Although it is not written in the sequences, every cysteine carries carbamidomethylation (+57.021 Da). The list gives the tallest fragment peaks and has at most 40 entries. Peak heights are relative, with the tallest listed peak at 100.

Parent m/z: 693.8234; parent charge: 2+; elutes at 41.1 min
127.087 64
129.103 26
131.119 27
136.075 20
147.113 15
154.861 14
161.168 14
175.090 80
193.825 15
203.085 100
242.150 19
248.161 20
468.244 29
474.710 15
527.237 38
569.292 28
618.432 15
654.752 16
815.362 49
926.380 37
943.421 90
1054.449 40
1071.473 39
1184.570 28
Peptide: AMLQQDMTGYTK - almost certain
Precursor mass error: +0.2 ppm | From protein: Leucine aminopeptidase A (lapA, Q2U1F3) | Protein's organism: Aspergillus oryzae | Neutral mass: 1385.632 Da
Peak identities: y1-H2O+ = 129.103, Imm-Y = 136.075, y1+ = 147.113, a2+ = 175.090, b2+ = 203.085, int LQ = 242.150, y2+ = 248.161, y4+ = 468.244, y9-H2O++ = 527.237, y5+ = 569.292, y7+ = 815.362, y8-NH3+ = 926.380, y8+ = 943.421, y9-NH3+ = 1054.449, y9+ = 1071.473, y10+ = 1184.570

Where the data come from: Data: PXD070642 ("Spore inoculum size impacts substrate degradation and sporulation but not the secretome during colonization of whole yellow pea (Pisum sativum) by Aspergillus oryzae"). Species listed for the study: Lathyrus oleraceus and Aspergillus oryzae RIB40. Recorded for this sample: material: aqueous extract of colonized pea; time: 7 days; medium: whole yellow pea (solid-state fermentation). Protein digestion was performed with trypsin. The data come from Orbitrap Exploris 480.